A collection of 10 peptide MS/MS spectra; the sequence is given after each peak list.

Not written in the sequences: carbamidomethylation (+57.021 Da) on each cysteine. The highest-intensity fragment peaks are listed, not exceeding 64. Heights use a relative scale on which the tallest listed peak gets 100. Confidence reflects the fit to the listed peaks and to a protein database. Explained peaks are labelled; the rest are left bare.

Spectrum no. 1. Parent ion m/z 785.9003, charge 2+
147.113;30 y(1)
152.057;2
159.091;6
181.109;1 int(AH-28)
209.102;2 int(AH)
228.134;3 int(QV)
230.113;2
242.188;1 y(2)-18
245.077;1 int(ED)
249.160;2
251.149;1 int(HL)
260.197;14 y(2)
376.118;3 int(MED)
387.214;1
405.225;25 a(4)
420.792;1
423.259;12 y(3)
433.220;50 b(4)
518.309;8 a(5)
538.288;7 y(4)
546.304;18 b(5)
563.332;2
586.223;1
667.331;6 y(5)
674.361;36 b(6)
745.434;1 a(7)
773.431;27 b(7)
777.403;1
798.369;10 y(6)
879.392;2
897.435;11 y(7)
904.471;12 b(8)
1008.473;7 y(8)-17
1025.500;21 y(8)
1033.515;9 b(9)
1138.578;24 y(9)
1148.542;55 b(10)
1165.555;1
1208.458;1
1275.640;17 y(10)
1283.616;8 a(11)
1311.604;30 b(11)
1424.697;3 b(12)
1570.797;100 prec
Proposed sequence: (pyro)-QLAHLQVMEDYIK
Confidence in the match: 99%
Close rivals: none

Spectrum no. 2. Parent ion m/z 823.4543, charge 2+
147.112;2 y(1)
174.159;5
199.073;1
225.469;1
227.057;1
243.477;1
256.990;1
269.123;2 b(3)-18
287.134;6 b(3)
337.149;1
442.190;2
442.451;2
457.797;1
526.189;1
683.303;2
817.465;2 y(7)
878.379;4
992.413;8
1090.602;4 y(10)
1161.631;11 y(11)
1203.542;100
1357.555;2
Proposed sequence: ASQVVASSVISEEVLK
Confidence in the match: 90%
Close rivals: none

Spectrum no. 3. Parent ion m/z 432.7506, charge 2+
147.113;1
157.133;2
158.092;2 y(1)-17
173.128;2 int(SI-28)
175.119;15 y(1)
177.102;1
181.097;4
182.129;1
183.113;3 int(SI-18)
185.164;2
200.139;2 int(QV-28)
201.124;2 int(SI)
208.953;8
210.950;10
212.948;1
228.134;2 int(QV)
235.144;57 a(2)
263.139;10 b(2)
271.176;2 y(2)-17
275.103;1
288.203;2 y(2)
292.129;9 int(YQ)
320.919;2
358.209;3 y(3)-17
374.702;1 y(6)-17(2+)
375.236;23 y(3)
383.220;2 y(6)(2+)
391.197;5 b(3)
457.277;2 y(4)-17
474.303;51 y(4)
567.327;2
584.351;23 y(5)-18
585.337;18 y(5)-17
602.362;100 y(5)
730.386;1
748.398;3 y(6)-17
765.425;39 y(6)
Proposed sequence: VYQVSIR
Confidence in the match: 99%
Close rivals: none

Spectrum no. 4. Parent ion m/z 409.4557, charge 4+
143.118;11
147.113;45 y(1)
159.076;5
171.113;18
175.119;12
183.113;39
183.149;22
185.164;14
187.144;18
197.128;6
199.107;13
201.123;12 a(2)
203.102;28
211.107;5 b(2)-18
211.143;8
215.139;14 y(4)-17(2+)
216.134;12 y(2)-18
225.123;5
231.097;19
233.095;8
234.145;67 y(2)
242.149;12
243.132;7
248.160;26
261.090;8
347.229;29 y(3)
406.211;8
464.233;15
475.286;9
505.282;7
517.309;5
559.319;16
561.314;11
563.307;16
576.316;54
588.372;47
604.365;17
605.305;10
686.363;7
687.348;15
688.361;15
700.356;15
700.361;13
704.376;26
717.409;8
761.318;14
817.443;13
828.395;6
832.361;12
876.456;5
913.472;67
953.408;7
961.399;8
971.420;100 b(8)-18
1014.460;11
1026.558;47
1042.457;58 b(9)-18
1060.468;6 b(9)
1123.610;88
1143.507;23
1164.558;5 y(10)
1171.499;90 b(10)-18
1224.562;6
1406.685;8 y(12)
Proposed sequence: EVLEHEHDAEVISK
Confidence in the match: 90%
Close rivals: none

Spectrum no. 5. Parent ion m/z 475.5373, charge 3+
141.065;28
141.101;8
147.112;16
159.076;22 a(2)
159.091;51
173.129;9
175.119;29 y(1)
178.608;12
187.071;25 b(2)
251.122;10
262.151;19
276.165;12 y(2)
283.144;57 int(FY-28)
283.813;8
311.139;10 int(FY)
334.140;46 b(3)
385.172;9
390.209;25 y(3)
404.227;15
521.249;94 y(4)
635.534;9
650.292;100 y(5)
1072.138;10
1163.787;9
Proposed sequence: GEFYFMEMNTR
Confidence in the match: 99%
Close rivals: none

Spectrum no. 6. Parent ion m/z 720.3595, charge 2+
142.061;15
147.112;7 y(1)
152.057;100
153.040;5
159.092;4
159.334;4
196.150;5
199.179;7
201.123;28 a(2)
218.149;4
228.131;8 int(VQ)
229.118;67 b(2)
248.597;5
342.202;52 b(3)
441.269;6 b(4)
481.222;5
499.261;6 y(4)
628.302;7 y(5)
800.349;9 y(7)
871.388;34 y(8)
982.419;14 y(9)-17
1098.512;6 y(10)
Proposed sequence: DLLVQAGDEHNTK
Confidence in the match: 99%
Close rivals: none

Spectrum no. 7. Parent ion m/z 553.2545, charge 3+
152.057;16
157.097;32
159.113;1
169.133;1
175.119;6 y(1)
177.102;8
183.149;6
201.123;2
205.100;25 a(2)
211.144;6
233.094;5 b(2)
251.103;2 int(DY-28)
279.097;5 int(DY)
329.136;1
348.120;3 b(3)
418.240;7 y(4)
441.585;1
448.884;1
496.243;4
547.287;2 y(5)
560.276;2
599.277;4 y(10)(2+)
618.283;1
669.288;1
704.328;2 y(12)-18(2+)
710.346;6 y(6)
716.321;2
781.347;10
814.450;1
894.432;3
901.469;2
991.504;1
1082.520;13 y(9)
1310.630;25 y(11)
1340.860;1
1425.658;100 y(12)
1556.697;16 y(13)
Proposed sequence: TMDLDRTDYEGSVR
Confidence in the match: 99%
Close rivals: none

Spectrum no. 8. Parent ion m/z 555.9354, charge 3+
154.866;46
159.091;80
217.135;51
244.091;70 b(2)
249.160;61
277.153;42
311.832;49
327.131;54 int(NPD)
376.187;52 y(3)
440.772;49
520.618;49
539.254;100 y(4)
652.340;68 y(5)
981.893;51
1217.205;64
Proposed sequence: ENPDNVMTLLYSNR
Confidence in the match: 90%
Close rivals: none

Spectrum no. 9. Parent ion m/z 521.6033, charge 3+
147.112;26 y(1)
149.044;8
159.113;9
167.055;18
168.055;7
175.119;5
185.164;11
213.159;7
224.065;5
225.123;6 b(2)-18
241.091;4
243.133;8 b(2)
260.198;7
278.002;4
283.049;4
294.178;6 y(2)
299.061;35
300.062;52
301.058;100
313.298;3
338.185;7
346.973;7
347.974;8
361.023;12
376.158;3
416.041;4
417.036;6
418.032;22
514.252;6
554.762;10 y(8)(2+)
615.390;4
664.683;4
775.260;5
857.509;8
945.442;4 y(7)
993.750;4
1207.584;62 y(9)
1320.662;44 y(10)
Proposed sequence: (ac)-SILVYDREHNFK
Confidence in the match: 99%
Close rivals: none

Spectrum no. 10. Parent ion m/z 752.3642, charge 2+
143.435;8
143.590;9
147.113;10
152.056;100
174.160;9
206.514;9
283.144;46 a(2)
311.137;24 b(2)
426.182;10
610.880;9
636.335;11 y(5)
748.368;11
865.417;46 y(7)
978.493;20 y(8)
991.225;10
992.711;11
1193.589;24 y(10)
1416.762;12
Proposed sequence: FYNTINDIQYGR
Confidence in the match: 90%
Close rivals: none

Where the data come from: Sample: Caenorhabditis elegans. The protease here was trypsin. Mass spectrometer: Q Exactive. Where isotope peaks gave a fragment's charge, it was converted to its singly charged m/z.